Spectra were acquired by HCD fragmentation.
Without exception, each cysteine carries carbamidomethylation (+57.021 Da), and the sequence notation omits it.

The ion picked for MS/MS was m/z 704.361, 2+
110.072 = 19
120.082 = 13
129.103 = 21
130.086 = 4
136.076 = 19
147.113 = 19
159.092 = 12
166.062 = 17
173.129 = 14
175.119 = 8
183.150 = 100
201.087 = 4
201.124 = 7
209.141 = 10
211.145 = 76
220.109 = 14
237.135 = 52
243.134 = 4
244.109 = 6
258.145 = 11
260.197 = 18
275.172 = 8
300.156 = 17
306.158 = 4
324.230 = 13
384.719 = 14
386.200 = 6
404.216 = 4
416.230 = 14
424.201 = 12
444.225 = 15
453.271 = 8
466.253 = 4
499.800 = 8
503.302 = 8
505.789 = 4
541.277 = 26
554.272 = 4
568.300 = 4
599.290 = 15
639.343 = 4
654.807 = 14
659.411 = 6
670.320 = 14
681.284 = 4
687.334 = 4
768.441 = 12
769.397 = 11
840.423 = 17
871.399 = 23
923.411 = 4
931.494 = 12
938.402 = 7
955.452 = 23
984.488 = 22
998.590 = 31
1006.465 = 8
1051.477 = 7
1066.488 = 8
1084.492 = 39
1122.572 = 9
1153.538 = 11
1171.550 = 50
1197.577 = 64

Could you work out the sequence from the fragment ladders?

The precursor, m/z 704.361 with charge state 2+, has neutral mass 1406.707 Da.

Take water plus a proton (19.018) as the start and read the y series from the C-terminus:
y1 147.113: +128.095 = K
y2 275.172: +128.059 = Q
y3 404.216: +129.044 = E
y4 541.277: +137.061 = H
y5 670.320: +129.043 = E
y6 769.397: +99.077 = V
y7 840.423: +71.026 = A
y8 955.452: +115.029 = D
y9 1084.492: +129.040 = E
y10 1197.577: +113.085 = L/I
From: last y ion; to: whole peptide (MH+); difference: 210.14 = maybe L/I + P; order not shown

Series: b; read from: N-terminus; start: a proton (1.007):
b2 211.145: +210.138 = maybe L/I + P; order not shown
b3 324.230: +113.085 = L/I
b4 453.271: +129.041 = E
b5 568.300: +115.029 = D
b6 639.343: +71.043 = A

So far the sequence reads <gap 210.138>LEDAVEHEQK, with masses in place of the unread parts. Each L may be isoleucine.

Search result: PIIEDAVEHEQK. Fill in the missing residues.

- PI: calculated 210.137, observed 210.138
Total: 1406.704 Da calculated, 1406.707 Da from the precursor.

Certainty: 99%
Fragment annotation: 147.113: y1, 275.172: y2, 404.216: y3, 541.277: y4, 670.320: y5, 769.397: y6, 840.423: y7, 955.452: y8, 1084.492: y9, 1197.577: y10, 599.290: y10 2+, 211.145: b2, 324.230: b3, 453.271: b4, 568.300: b5, 639.343: b6, 129.103: y1-H2O, 130.086: y1-NH3, 258.145: y2-NH3, 386.200: y3-H2O, 1066.488: y9-H2O, 183.150: a2, 243.134: int. IE, 300.156: int. AVE, 110.072: Imm-H